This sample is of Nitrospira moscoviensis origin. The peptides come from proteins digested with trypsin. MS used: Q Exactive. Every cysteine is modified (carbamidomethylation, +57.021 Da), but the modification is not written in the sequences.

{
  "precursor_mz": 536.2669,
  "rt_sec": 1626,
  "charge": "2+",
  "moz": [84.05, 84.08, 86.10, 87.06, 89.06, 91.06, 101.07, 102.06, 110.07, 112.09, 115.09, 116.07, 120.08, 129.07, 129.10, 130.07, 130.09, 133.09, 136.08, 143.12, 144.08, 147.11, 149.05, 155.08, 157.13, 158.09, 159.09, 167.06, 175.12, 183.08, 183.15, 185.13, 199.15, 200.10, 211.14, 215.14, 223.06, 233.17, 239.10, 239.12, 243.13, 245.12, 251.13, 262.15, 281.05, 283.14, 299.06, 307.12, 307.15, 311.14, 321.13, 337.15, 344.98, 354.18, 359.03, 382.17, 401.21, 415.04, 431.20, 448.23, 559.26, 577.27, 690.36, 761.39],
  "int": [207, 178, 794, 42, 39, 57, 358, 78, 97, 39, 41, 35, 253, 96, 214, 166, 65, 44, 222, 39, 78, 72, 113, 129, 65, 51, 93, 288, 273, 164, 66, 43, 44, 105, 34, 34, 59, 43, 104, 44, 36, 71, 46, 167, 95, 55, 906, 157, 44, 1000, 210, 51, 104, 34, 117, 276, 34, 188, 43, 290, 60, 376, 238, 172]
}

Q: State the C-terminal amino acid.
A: Arginine, symbol R.

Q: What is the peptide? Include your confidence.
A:
- [Gln->pyro-Glu]-QAQALEWSR | confident, 99%

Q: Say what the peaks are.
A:
84.05 a_1
86.10 imm. L/I
101.07 imm. Q
102.06 imm. E
112.09 imm. R-17
155.08 a_2
157.13 internal AL-28
158.09 y_1-17
159.09 imm. W
175.12 y_1
183.08 b_2
185.13 internal AL
200.10 internal AQ
215.14 internal LE-28
243.13 internal LE
245.12 y_2-17
262.15 y_2
283.14 a_3
311.14 b_3
354.18 a_4
382.17 b_4
431.20 y_3-17
448.23 y_3
559.26 y_4-18
577.27 y_4
690.36 y_5
761.39 y_6